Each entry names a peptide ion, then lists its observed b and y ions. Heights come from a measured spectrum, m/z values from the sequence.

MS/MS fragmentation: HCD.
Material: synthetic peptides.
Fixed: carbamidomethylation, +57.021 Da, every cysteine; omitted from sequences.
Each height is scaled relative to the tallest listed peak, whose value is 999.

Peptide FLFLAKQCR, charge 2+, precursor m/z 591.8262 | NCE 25
```text
| 175.119 | 20 | [y1]
| 261.160 | 410 | [b2]
| 335.150 | 60 | [y2]
| 388.216 | 70 | [y6++]
| 408.228 | 370 | [b3]
| 461.750 | 999 | [y7++]
| 463.208 | 200 | [y3]
| 518.292 | 220 | [y8++]
| 521.312 | 90 | [b4]
| 591.303 | 709 | [y4]
| 662.340 | 549 | [y5]
| 775.424 | 330 | [y6]
| 922.493 | 460 | [y7]
```

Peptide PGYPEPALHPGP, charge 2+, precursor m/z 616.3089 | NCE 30
```text
| 155.081 | 80 | [b2]
| 173.092 | 999 | [y2]
| 318.145 | 130 | [b3]
| 409.214 | 50 | [y8++]
| 415.198 | 220 | [b4]
| 481.740 | 30 | [b9++]
| 530.267 | 450 | [b10++]
| 544.240 | 20 | [b5]
| 567.783 | 240 | [y11++]
| 591.325 | 110 | [y6]
| 641.293 | 120 | [b6]
| 817.420 | 230 | [y8]
| 825.414 | 30 | [b8]
| 962.473 | 40 | [b9]
| 1059.526 | 370 | [b10]
| 1134.558 | 60 | [y11]
```

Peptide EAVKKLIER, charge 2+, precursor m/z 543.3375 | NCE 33
```text
| 175.119 | 669 | [y1]
| 201.087 | 649 | [b2]
| 300.155 | 40 | [b3]
| 304.162 | 160 | [y2]
| 329.716 | 60 | [y5++]
| 393.763 | 300 | [y6++]
| 417.246 | 250 | [y3]
| 443.298 | 150 | [y7++]
| 478.816 | 130 | [y8++]
| 530.330 | 999 | [y4]
```

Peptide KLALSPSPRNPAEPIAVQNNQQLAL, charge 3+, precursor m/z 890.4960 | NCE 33
```text
| 132.102 | 120 | [y1]
| 203.139 | 190 | [y2]
| 242.186 | 100 | [b2]
| 313.223 | 110 | [b3]
| 316.223 | 60 | [y3]
| 426.307 | 150 | [b4]
| 444.282 | 30 | [y4]
| 513.340 | 210 | [b5]
| 532.814 | 70 | [b10++]
| 616.859 | 170 | [b12++]
| 681.380 | 839 | [b13++]
| 697.424 | 30 | [b7]
| 729.907 | 440 | [b14++]
| 786.449 | 599 | [b15++]
| 821.967 | 999 | [b16++]
| 871.502 | 589 | [b17++]
| 935.531 | 230 | [b18++]
| 992.552 | 110 | [b19++]
| 1064.621 | 70 | [b10]
| 1113.603 | 100 | [b21++]
| 1122.590 | 30 | [y21++]
| 1177.632 | 40 | [b22++]
| 1232.711 | 40 | [b12]
| 1361.754 | 180 | [b13]
```

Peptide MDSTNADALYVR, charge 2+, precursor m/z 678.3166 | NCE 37
```text
| 175.119 | 569 | [y1]
| 247.075 | 509 | [b2]
| 274.187 | 160 | [y2]
| 334.107 | 120 | [b3]
| 437.251 | 290 | [y3]
| 550.335 | 220 | [y4]
| 621.372 | 999 | [y5]
| 736.399 | 649 | [y6]
| 807.436 | 430 | [y7]
| 921.479 | 589 | [y8]
| 1022.527 | 210 | [y9]
| 1109.559 | 330 | [y10]
| 1224.585 | 210 | [y11]
```

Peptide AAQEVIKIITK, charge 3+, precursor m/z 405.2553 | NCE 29
```text
| 143.081 | 577 | [b2]
| 147.113 | 355 | [y1]
| 248.160 | 511 | [y2]
| 271.140 | 44 | [b3]
| 301.715 | 67 | [y5++]
| 358.257 | 111 | [y6++]
| 361.245 | 289 | [y3]
| 400.183 | 44 | [b4]
| 407.792 | 155 | [y7++]
| 472.313 | 311 | [y8++]
| 474.329 | 333 | [y4]
| 499.251 | 44 | [b5]
| 536.342 | 466 | [y9++]
| 571.861 | 999 | [y10++]
| 602.424 | 422 | [y5]
| 715.508 | 377 | [y6]
| 814.576 | 289 | [y7]
| 943.619 | 311 | [y8]
```

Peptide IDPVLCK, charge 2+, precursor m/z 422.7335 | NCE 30
```text
| 147.113 | 70 | [y1]
| 229.118 | 280 | [b2]
| 307.143 | 440 | [y2]
| 308.678 | 999 | [y5++]
| 366.191 | 20 | [y6++]
| 420.228 | 559 | [y3]
| 425.239 | 20 | [b4]
| 519.296 | 300 | [y4]
| 616.349 | 909 | [y5]
| 731.376 | 230 | [y6]
```

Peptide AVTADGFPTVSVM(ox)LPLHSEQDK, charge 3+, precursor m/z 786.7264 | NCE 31
```text
| 147.113 | 30 | [y1]
| 171.113 | 480 | [b2]
| 272.160 | 220 | [b3]
| 343.198 | 30 | [b4]
| 390.198 | 20 | [y3]
| 458.225 | 30 | [b5]
| 477.238 | 30 | [y8++]
| 515.246 | 30 | [b6]
| 519.241 | 40 | [y4]
| 606.273 | 130 | [y5]
| 656.832 | 30 | [y11++]
| 662.314 | 40 | [b7]
| 700.348 | 130 | [y12++]
| 743.332 | 120 | [y6]
| 749.882 | 120 | [y13++]
| 800.406 | 70 | [y14++]
| 848.932 | 999 | [y15++]
| 856.416 | 30 | [y7]
| 922.467 | 80 | [y16++]
| 950.977 | 100 | [y17++]
| 953.469 | 519 | [y8]
| 1008.491 | 80 | [y18++]
| 1044.009 | 50 | [y19++]
| 1066.553 | 150 | [y9]
| 1094.533 | 70 | [y20++]
| 1213.588 | 180 | [y10]
| 1312.657 | 70 | [y11]
| 1399.689 | 280 | [y12]
| 1498.757 | 50 | [y13]
| 1599.805 | 30 | [y14]
| 1696.857 | 100 | [y15]
```

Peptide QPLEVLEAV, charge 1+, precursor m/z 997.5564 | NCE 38
```text
| 118.086 | 333 | [y1]
| 189.123 | 266 | [y2]
| 226.119 | 333 | [b2]
| 339.203 | 999 | [b3]
| 468.245 | 799 | [b4]
| 567.314 | 333 | [b5]
| 880.477 | 333 | [b8]
```

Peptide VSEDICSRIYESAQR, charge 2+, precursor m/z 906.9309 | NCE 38
```text
| 175.119 | 636 | [y1]
| 187.108 | 204 | [b2]
| 303.178 | 68 | [y2]
| 316.150 | 45 | [b3]
| 374.215 | 45 | [y3]
| 431.177 | 340 | [b4]
| 461.247 | 454 | [y4]
| 555.289 | 45 | [y9++]
| 590.289 | 114 | [y5]
| 635.304 | 45 | [y10++]
| 691.846 | 999 | [y11++]
| 749.359 | 159 | [y12++]
| 753.353 | 340 | [y6]
| 866.437 | 318 | [y7]
| 947.425 | 136 | [b8]
| 1060.509 | 45 | [b9]
| 1352.615 | 114 | [b11]
| 1439.647 | 91 | [b12]
| 1510.684 | 45 | [b13]
```

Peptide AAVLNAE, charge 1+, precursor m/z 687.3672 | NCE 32
```text
| 143.081 | 140 | [b2]
| 219.098 | 210 | [y2]
| 242.150 | 999 | [b3]
| 333.140 | 120 | [y3]
| 355.234 | 130 | [b4]
| 446.225 | 110 | [y4]
| 469.277 | 140 | [b5]
| 540.314 | 110 | [b6]
```

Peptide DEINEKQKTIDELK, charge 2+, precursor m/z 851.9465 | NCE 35
```text
| 147.113 | 350 | [y1]
| 245.077 | 999 | [b2]
| 260.197 | 360 | [y2]
| 358.161 | 270 | [b3]
| 389.239 | 130 | [y3]
| 472.204 | 80 | [b4]
| 504.266 | 190 | [y4]
| 543.775 | 30 | [b9++]
| 551.827 | 40 | [y9++]
| 600.317 | 40 | [b10++]
| 601.246 | 130 | [b5]
| 616.348 | 30 | [y10++]
| 617.350 | 110 | [y5]
| 657.830 | 50 | [b11++]
| 673.370 | 110 | [y11++]
| 718.398 | 190 | [y6]
| 722.352 | 20 | [b12++]
| 729.912 | 130 | [y12++]
| 794.433 | 60 | [y13++]
| 846.493 | 200 | [y7]
| 857.400 | 100 | [b7]
| 974.552 | 140 | [y8]
| 985.495 | 40 | [b8]
| 1086.543 | 100 | [b9]
| 1102.647 | 150 | [y9]
| 1199.627 | 70 | [b10]
| 1231.689 | 50 | [y10]
| 1345.732 | 70 | [y11]
| 1443.696 | 20 | [b12]
```